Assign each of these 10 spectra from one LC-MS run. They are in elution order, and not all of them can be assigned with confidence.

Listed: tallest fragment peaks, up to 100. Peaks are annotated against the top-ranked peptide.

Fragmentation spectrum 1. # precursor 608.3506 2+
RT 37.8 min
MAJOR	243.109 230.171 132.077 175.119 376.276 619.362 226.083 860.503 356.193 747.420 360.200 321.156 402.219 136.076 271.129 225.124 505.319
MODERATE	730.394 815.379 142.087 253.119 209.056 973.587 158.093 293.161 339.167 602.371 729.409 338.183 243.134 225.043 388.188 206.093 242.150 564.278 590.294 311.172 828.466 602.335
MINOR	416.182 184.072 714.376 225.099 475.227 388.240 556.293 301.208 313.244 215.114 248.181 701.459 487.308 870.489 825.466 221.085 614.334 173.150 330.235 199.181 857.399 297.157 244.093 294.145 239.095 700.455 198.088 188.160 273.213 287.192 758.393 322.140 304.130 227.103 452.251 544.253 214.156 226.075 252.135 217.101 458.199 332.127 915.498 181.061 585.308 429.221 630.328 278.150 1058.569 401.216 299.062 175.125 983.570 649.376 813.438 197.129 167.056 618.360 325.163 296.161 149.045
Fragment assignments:
376.276 → y1
505.319 → y2
619.362 → y3
747.420 → y4
860.503 → y5
973.587 → y6
243.109 → b2
356.193 → b3
487.308 → y2-18
602.335 → y3-17
729.409 → y4-18
730.394 → y4-17
225.099 → b2-18
226.083 → b2-17
338.183 → b3-18
339.167 → b3-17
452.251 → b4-17
215.114 → a2
214.156 → internal QI-28
242.150 → internal QI
244.093 → internal NE
230.171 → cleaved tag
Top hit: NQILQNEK[+229.1629] [99%]
Cleavages seen: 6 of 7
Source protein: Myosin-10 (Myh10, Q61879)
Measured neutral mass: 1214.687 Da

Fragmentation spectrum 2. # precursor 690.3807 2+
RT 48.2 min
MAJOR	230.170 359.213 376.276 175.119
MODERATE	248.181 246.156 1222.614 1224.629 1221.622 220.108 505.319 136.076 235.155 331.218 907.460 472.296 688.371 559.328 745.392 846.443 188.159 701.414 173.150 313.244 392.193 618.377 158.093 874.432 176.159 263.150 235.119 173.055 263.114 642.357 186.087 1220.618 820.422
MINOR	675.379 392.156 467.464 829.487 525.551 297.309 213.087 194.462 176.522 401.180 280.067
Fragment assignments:
376.276 → y1
505.319 → y2
820.422 → y5
907.460 → y6
359.213 → b1
472.296 → b2
559.328 → b3
688.371 → b4
745.392 → b5
874.432 → b6
331.218 → a1
846.443 → a6
230.170 → cleaved tag
Top hit: [+229.1629]-ELSEGEEK[+229.1629] as its M+1 isotope [99%]
Cleavages seen: 7 of 7
Source protein: Sodium channel protein type 8 subunit alpha (Scn8a, Q9WTU3)
Measured neutral mass: 1378.747 Da (M+1 peak)

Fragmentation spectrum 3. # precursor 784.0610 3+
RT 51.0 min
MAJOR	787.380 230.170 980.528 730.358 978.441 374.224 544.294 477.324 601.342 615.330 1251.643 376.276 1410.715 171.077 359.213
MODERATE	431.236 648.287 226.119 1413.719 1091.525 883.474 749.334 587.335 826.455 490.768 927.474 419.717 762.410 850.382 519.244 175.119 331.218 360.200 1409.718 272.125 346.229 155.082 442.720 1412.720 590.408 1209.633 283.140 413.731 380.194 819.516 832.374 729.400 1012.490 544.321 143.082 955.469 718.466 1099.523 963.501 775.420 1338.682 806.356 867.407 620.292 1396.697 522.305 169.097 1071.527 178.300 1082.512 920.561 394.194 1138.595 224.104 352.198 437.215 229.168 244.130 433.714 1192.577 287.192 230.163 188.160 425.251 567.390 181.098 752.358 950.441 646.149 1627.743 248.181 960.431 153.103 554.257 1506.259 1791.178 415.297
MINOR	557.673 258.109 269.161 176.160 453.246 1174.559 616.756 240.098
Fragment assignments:
175.119 → y1
360.200 → y3
431.236 → y4
544.321 → y5
601.342 → y6
729.400 → y7
826.455 → y8
413.731 → y8^2
883.474 → y9
980.528 → y10
490.768 → y10^2
1138.595 → y12
1251.643 → y13
1338.682 → y14
287.192 → b1
374.224 → b2
544.294 → b4
615.330 → b5
730.358 → b6
787.380 → b7
955.469 → b9
1012.490 → b10
1099.523 → b11
963.501 → y10-17
346.229 → a2
587.335 → a5
927.474 → a9
1071.527 → a11
143.082 → internal P[+15.9949]G-28
155.082 → internal GP
169.097 → internal PA
171.077 → internal P[+15.9949]G
226.119 → internal PQ
240.098 → internal SP[+15.9949]G-18
258.109 → internal SP[+15.9949]G
272.125 → internal P[+15.9949]GT
283.140 → internal GPQ
380.194 → internal PGPQ
437.215 → internal PGPQG
230.170 → cleaved tag
Top hit: [+229.1629]-GSP[+15.9949]GADGPAGSP[+15.9949]GTPGPQGIAGQR [75%]
Measured neutral mass: 2349.161 Da

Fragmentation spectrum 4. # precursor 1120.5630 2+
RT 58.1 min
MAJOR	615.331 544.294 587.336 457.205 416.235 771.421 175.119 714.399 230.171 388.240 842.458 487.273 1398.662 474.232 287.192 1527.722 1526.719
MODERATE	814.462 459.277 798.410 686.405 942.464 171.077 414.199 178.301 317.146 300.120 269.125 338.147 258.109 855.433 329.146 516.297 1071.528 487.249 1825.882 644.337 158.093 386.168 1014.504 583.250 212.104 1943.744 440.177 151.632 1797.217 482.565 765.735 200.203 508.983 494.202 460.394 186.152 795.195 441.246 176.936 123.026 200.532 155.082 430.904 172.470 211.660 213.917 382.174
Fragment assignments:
175.119 → y1
474.232 → y4
644.337 → y6
798.410 → y8
855.433 → y9
942.464 → y10
1398.662 → y16
1526.719 → y18
287.192 → b1
416.235 → b2
487.273 → b3
544.294 → b4
615.331 → b5
714.399 → b6
771.421 → b7
842.458 → b8
158.093 → y1-17
457.205 → y4-17
388.240 → a2
459.277 → a3
516.297 → a4
587.336 → a5
686.405 → a6
814.462 → a8
155.082 → internal GP
171.077 → internal P[+15.9949]G
212.104 → internal GPG
258.109 → internal EAG
269.125 → internal GPGG
300.120 → internal P[+15.9949]GE
329.146 → internal EAGA
386.168 → internal P[+15.9949]GSAG
230.171 → cleaved tag
1527.722 → y18+i
Top hit: [+229.1629]-GEAGAVGAP[+15.9949]GSAGASGPGGLP[+15.9949]GER [70%]
Measured neutral mass: 2239.111 Da

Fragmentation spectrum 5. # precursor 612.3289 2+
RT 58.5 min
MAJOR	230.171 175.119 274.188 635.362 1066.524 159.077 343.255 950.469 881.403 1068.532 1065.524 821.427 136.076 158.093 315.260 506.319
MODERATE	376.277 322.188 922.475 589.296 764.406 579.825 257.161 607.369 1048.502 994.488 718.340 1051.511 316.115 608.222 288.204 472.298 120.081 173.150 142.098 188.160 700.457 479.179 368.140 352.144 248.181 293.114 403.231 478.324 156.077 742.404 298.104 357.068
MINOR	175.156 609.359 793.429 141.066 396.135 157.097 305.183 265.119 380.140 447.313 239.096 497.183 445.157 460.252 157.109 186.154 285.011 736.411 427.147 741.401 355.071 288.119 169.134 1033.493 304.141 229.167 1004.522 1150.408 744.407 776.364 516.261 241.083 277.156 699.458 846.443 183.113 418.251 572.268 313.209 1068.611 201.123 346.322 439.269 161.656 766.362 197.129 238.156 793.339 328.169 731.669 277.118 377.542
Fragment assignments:
175.119 → y1
274.188 → y2
403.231 → y3
589.296 → y4
718.340 → y5
881.403 → y6
343.255 → b1
506.319 → b2
635.362 → b3
821.427 → b4
950.469 → b5
157.109 → y1-18
158.093 → y1-17
257.161 → y2-17
572.268 → y4-17
315.260 → a1
478.324 → a2
607.369 → a3
793.429 → a4
922.475 → a5
265.119 → internal YE-28
288.119 → internal EE[+57.0215]-28
293.114 → internal YE
298.104 → internal EE[+57.0215]-18
316.115 → internal EE[+57.0215]
427.147 → internal EE[+57.0215]E-18
445.157 → internal EE[+57.0215]E
479.179 → internal YEE[+57.0215]
608.222 → internal YEE[+57.0215]E
136.076 → imm(Y)
230.171 → cleaved tag
Top hit: [+229.1629]-IYEE[+57.0215]EVR [50%] or [+229.1629]-IYEEE[+57.0215]VR [25%]
The site of the modification is ambiguous.
Measured neutral mass: 1222.643 Da

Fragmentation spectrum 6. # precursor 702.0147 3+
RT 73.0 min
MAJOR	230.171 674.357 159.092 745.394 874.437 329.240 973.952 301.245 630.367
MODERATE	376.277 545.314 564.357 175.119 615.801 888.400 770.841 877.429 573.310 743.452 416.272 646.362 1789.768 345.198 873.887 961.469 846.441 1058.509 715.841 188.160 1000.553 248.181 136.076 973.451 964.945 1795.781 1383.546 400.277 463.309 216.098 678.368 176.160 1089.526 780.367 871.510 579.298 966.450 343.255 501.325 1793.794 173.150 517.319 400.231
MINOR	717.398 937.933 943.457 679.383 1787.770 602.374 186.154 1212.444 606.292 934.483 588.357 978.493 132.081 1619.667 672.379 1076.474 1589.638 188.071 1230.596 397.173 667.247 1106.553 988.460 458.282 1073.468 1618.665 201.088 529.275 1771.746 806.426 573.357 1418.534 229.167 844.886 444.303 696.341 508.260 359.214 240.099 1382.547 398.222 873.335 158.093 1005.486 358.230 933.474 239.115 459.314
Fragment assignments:
376.277 → y1
463.309 → y2
564.357 → y3
508.260 → y6^2
1230.596 → y8
615.801 → y8^2
715.841 → y10^2
780.367 → y11^2
844.886 → y12^2
888.400 → y13^2
329.240 → b1
416.272 → b2
545.314 → b3
674.357 → b4
745.394 → b5
874.437 → b6
961.469 → b7
1089.526 → b8
943.457 → b7-18
301.245 → a1
517.319 → a3
646.362 → a4
717.398 → a5
846.441 → a6
933.474 → a7
696.341 → precursor-17^3
159.092 → imm(W)
230.171 → cleaved tag
Top hit: [+229.1629]-VSEEAESQQWDTSK[+229.1629], carrying a sodium ion in place of a proton (+21.982 Da) at an undetermined site [90%]
Source protein: Spectrin beta chain, non-erythrocytic 1 (Sptbn1, Q62261)
Measured neutral mass: 2103.022 Da

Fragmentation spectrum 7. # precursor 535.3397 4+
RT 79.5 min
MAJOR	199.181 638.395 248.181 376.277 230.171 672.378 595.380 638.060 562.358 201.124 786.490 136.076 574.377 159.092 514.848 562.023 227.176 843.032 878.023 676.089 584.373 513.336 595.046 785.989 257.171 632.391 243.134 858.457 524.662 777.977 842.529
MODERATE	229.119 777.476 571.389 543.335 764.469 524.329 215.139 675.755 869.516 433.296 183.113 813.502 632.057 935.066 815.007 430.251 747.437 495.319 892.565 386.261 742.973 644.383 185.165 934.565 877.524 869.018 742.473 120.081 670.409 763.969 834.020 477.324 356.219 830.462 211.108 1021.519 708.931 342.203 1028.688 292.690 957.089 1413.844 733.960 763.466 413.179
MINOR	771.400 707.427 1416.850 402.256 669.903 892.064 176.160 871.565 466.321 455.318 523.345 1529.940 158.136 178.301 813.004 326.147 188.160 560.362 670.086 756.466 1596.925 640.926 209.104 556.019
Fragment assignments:
376.277 → y1
477.324 → y2
574.377 → y3
466.321 → y4^2
1028.688 → y5
514.848 → y5^2
571.389 → y6^2
433.296 → y7^3
742.473 → y9^2
495.319 → y9^3
785.989 → y10^2
524.329 → y10^3
842.529 → y11^2
562.023 → y11^3
892.064 → y12^2
595.046 → y12^3
638.060 → y13^3
675.755 → y14^3
227.176 → b2
356.219 → b3
640.926 → y7-17^2
733.960 → y9-17^2
777.476 → y10-17^2
834.020 → y11-17^2
199.181 → a2
342.203 → internal LEV
230.171 → cleaved tag
524.662 → y10^3+i
562.358 → y11^3+i
595.380 → y12^3+i
638.395 → y13^3+i
742.973 → y9^2+i
777.977 → y10-17^2+i
786.490 → y10^2+i
843.032 → y11^2+i
892.565 → y12^2+i
Top hit: LLEVLSGERLPK[+229.1629]PTK[+229.1629] [99%]
Cleavages seen: 13 of 14
Source protein: Spectrin beta chain, non-erythrocytic 1 (Sptbn1, Q62261)
Measured neutral mass: 2137.330 Da

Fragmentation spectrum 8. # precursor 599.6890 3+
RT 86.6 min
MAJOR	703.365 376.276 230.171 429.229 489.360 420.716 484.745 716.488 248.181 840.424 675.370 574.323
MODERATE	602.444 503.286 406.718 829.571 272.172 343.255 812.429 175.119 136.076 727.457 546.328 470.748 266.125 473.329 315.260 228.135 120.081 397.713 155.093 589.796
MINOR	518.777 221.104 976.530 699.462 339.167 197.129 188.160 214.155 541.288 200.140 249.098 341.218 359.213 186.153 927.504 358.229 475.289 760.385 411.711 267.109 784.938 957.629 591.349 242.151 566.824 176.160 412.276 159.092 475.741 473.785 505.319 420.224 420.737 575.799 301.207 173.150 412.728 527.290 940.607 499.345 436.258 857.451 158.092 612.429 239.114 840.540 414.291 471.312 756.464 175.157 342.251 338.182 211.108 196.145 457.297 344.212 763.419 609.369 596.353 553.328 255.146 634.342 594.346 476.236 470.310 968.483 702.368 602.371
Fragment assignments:
376.276 → y1
489.360 → y2
602.444 → y3
716.488 → y4
829.571 → y5
957.629 → y6
343.255 → b1
503.286 → b2
574.323 → b3
703.365 → b4
840.424 → b5
420.716 → b5^2
968.483 → b6
484.745 → b6^2
541.288 → b7^2
699.462 → y4-17
940.607 → y6-17
411.711 → b5-18^2
475.741 → b6-18^2
476.236 → b6-17^2
589.796 → b8-17^2
315.260 → a1
475.289 → a2
546.328 → a3
675.370 → a4
812.429 → a5
200.140 → internal IN-28
214.155 → internal QI-28
228.135 → internal IN
239.114 → internal EH-28
242.151 → internal QI
249.098 → internal EH-18
266.125 → internal HQ
267.109 → internal EH
341.218 → internal INL
230.171 → cleaved tag
Top hit: [+229.1629]-LC[+57.0215]AEHQINLIK[+229.1629] [99%]
Cleavages seen: 10 of 10
Source protein: Small ribosomal subunit protein eS12 (Rps12, P63323)
Measured neutral mass: 1796.045 Da

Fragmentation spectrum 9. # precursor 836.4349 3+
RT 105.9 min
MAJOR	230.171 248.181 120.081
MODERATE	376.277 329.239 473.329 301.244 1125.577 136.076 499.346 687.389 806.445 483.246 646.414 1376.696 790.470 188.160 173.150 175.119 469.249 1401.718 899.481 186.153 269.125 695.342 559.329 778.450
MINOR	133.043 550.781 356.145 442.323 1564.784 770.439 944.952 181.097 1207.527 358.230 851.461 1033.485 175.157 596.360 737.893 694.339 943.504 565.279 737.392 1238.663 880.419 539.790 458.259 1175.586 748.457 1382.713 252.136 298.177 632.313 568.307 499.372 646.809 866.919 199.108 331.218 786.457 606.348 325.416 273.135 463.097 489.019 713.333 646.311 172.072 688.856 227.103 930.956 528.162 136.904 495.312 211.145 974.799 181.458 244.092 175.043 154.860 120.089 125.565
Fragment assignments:
376.277 → y1
473.329 → y2
748.457 → y4
899.481 → y5
1125.577 → y7
1238.663 → y8
1401.718 → y9
1564.784 → y10
1033.485 → y14^2
329.239 → b1
442.323 → b2
499.346 → b3
646.414 → b4
806.445 → b5
943.504 → b6
1382.713 → b9
880.419 → b12^2
301.244 → a1
778.450 → a5
120.081 → imm(F)
133.043 → imm(C(cam))
136.076 → imm(Y)
230.171 → cleaved tag
Top hit: [+229.1629]-VLGFC[+57.0215]HYYLPEEQFPK[+229.1629] and a sodium ion in place of a proton (+21.982 Da), position not fixed by the fragments [90%]
Source protein: Sodium/potassium-transporting ATPase subunit alpha-3 (Atp1a3, Q6PIC6)
Measured neutral mass: 2506.283 Da

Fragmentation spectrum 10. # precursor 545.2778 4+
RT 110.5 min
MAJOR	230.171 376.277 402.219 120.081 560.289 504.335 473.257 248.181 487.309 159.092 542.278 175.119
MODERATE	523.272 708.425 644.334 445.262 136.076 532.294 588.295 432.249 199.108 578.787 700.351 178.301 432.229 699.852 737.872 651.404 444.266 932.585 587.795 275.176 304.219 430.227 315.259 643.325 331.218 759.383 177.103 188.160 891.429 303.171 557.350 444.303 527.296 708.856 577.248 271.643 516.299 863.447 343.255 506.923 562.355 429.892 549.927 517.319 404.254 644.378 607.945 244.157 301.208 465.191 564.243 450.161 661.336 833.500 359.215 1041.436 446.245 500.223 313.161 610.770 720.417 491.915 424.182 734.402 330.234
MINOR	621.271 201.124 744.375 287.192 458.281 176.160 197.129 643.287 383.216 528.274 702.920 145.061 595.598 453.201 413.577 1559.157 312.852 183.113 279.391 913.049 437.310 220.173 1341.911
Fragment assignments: no ion series assigned
Top hit: not identified
Measured neutral mass: 2177.082 Da

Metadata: The sample comes from Mus musculus. Sample conditions: material: spinal cord, Triton X-100 insoluble fraction; extract: 0.5% Triton X-100 insoluble fraction. Protease: trypsin. Data acquired on Orbitrap Fusion Lumos.